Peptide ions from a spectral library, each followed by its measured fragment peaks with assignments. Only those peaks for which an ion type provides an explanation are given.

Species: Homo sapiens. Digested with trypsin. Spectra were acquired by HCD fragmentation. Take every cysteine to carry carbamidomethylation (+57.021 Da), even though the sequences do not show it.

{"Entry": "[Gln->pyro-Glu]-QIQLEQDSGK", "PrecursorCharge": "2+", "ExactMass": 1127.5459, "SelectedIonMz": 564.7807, "peaks": [[101.07, 81, "Q immonium"], [102.06, 21, "E immonium"], [129.10, 47, "y1-H2O"], [130.09, 14, "y1-NH3"], [147.11, 26, "y1"], [186.12, 2, "y2-H2O"], [187.11, 4, "y2-NH3"], [197.13, 100, "a2"], [204.13, 18, "y2"], [214.15, 5, "int. IQ-CO"], [215.14, 8, "int. LE-CO"], [225.12, 40, "b2"], [242.15, 17, "int. IQ"], [243.13, 4, "int. LE"], [244.09, 8, "int. QD"], [273.15, 3, "y3-H2O"], [291.17, 41, "y3"], [325.19, 5, "a3"], [353.18, 96, "b3"], [371.19, 3, "int. QLE"], [406.19, 28, "y4"], [443.72, 15, "y8-H2O++"], [516.24, 9, "y5-H2O"], [517.22, 23, "y5-NH3"], [534.25, 26, "y5"], [645.28, 17, "y6-H2O"], [663.29, 49, "y6"], [776.38, 41, "y7"], [887.40, 11, "y8-NH3"]]}
Match probability: 99%

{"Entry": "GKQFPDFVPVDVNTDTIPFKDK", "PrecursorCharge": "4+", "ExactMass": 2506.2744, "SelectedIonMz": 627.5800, "peaks": [[101.07, 17, "Q immonium"], [120.08, 100, "F immonium"], [129.10, 71, "y1-H2O"], [130.09, 15, "y1-NH3"], [147.11, 19, "y1"], [169.10, 8, "b2-NH3"], [186.12, 12, "b2"], [187.11, 11, "y3-NH3++"], [262.14, 9, "y2"], [312.16, 35, "int. PVD"], [360.16, 13, "int. FPD"], [373.22, 12, "int. PFK"], [390.24, 9, "y3"], [411.22, 10, "int. VPVD"], [461.25, 11, "b4"], [488.25, 11, "int. PFKD"], [537.30, 8, "y4"], [634.36, 68, "y5"], [673.33, 14, "b6"], [794.92, 8, "y14++"], [795.41, 12, "y14++ M+1"], [820.40, 18, "b7"], [1178.62, 11, "y10"]]}
Match probability: 90%